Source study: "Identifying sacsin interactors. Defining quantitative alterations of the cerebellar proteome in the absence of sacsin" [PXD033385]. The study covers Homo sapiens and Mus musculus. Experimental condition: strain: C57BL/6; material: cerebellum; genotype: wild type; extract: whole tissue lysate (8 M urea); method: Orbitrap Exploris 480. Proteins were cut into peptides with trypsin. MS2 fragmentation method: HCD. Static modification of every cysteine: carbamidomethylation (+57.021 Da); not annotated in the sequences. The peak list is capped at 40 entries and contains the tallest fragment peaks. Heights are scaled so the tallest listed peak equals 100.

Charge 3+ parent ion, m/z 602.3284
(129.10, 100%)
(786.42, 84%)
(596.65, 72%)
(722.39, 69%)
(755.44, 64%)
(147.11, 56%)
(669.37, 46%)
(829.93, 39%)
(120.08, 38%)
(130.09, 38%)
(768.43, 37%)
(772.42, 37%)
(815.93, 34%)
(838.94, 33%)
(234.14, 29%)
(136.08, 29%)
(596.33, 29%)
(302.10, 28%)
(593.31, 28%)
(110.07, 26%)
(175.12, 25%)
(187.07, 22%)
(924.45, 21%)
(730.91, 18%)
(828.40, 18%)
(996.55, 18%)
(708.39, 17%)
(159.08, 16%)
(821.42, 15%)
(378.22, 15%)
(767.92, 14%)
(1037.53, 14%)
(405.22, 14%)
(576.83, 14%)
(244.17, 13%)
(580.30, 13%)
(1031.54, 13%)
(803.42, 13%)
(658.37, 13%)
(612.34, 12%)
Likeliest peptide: NRVLEGVIDRYQQSK (confidence 99%)
Theoretical neutral mass: 1803.9591 Da | Error: +2.3 ppm | Cleavages seen: 10 of 14 | Observed mass: 1803.963 Da | Residues whose order the peaks leave open: N1-R2, V3-E5, Y11-Q12
Identified fragments:
y1-H2O: 129.10
y1-NH3: 130.09
imm. Y: 136.08
y1: 147.11
internal EG-CO: 159.08
internal EG: 187.07
y2: 234.14
y6++: 405.22
b10++: 576.83
p-H2O+++: 596.33
p-NH3+++: 596.65
b5: 612.34
b6: 669.37
b12++: 722.39
y13++: 767.92
b7: 768.43
b13++: 786.42
b14-NH3++: 821.42
b14++: 829.93
y7: 924.45
b9: 996.55
y8: 1037.53